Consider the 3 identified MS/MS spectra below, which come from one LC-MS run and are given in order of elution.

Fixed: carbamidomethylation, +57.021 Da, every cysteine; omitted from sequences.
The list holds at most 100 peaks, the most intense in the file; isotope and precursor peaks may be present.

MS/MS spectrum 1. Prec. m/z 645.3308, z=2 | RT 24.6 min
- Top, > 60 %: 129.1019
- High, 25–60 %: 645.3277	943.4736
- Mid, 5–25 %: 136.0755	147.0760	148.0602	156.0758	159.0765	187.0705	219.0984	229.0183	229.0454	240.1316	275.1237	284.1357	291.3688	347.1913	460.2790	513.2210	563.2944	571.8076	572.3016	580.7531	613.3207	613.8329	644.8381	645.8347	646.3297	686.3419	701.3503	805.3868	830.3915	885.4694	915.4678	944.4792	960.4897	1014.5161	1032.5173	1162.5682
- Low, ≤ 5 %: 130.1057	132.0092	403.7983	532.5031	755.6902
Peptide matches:
* KEVQTN(deam)ELKAE, probability 0.90
* KEVQ(deam)TNELKAE, probability 0.05
Same sequence; the site is what is uncertain.
Calculated monoisotopic mass: 1288.6511 Da
Precursor mass error: -3.1 ppm
Source protein: Band 4.1-like protein 2 (EPB41L2, O43491)
Organism: Homo sapiens
Observed mass: 1288.647 Da
Labelled peaks for the first candidate:
148.06  y1
219.10  y2
240.13  b2-H2O
347.19  y3
460.28  y4
563.29  b10-NH3++
571.81  b10++
572.30  y5-NH3
686.34  y6-H2O
701.35  b6
805.39  y7
830.39  b7
943.47  b8
944.48  b8 isotope
1014.52  y9-H2O
1032.52  y9

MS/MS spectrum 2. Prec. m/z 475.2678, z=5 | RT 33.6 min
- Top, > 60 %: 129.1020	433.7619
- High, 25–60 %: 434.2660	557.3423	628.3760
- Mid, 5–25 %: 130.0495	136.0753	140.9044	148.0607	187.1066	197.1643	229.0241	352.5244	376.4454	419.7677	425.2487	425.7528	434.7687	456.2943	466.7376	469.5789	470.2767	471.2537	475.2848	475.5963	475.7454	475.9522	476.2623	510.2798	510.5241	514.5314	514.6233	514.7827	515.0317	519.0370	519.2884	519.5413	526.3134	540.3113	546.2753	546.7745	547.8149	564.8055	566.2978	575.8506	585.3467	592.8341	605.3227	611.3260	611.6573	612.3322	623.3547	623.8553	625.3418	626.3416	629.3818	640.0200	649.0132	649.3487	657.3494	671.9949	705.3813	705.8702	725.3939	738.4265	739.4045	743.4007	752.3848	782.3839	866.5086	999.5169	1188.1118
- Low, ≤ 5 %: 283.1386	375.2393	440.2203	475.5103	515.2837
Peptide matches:
* KIATPRGAAPPGQKGQAN(deam)ATRIPA, probability 0.90
Calculated monoisotopic mass: 2371.3084 Da
Precursor mass error: -2.4 ppm
Source protein: Microtubule-associated protein tau (MAPT, P10636)
Organism: Homo sapiens
Observed mass: 2371.303 Da
Labelled peaks:
187.11  y2
283.14  PGQ internal
425.25  b9-NH3++
425.75  b9-NH3++ isotope
433.76  b9++
434.27  b9++ isotope
434.77  b9++ 2nd isotope
456.29  y4
540.31  y5-NH3
557.34  y5
623.35  b13++
623.86  b13++ isotope
628.38  y6
629.38  y6 isotope
705.38  y14++
725.39  y7-H2O
743.40  y7
866.51  b9
999.52  y10

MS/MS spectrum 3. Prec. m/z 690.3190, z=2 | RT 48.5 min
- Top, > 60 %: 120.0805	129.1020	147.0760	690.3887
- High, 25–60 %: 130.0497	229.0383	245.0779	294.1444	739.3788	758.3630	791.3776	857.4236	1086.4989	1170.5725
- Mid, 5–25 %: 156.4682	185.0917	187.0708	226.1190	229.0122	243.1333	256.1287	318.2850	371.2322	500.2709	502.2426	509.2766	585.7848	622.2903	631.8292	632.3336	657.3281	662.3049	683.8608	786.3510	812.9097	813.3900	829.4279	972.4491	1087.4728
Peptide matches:
* KELEEEVN(deam)NFQ, probability 0.90
* KELEEEVNN(deam)FQ, probability 0.10
Same sequence; the site is what is uncertain.
Calculated monoisotopic mass: 1378.6252 Da
Precursor mass error: -1.3 ppm
Source protein: Septin-11 (SEPTIN11, Q9NVA2)
Organism: Homo sapiens
Observed mass: 1378.623 Da
Labelled peaks for the first candidate:
120.08  imm(F)
130.05  y1-NH3
147.08  y1
243.13  EL internal
294.14  y2
371.23  b3
500.27  b4
622.29  y5
758.36  b6
829.43  a7
857.42  b7
972.45  b8
1086.50  b9

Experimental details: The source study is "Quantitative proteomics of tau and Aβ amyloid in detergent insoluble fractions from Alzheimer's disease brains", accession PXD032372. Organism: Homo sapiens. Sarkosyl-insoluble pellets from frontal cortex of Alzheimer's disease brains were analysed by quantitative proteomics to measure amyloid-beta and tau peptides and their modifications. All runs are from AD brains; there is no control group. Sample conditions: material: frontal cortex; clinical group: Alzheimer's disease. Digestion was done with Lys-N. Spectra were recorded on Orbitrap Eclipse using HCD fragmentation.